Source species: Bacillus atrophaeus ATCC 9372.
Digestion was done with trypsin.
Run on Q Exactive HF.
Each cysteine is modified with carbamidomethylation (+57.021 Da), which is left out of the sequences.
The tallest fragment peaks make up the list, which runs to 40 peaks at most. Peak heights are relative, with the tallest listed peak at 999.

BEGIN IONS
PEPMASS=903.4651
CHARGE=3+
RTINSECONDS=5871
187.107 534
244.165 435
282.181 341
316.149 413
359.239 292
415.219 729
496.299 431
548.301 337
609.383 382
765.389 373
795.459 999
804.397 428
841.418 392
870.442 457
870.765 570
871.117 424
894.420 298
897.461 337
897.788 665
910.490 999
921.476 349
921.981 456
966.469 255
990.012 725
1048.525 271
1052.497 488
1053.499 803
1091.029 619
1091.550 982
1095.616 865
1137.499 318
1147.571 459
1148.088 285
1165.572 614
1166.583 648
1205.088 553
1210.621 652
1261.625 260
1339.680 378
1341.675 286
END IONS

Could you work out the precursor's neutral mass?
2707.373 Da [(m/z − 1.00728) × 3].

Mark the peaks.
* 359.239 = y3
* 496.299 = y4
* 609.383 = y5
* 795.459 = y6
* 910.490 = y7
* 1095.616 = y9
* 548.301 = y9++
* 1210.621 = y10
* 1339.680 = y11
* 921.476 = y15++
* 990.012 = y16++
* 1091.029 = y18++
* 1147.571 = y19++
* 1205.088 = y20++
* 1261.625 = y21++
* 870.442 = y22+++
* 187.107 = b2
* 415.219 = b4
* 282.181 = b3-H2O
* 1166.583 = b20-H2O++
* 897.461 = precursor-H2O+++
* 897.788 = precursor-NH3+++
* 316.149 = internal-SID
* 921.981 = y15++ isotope

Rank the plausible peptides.
VSIDISDHFNKLEDGKDWLHIAR (high)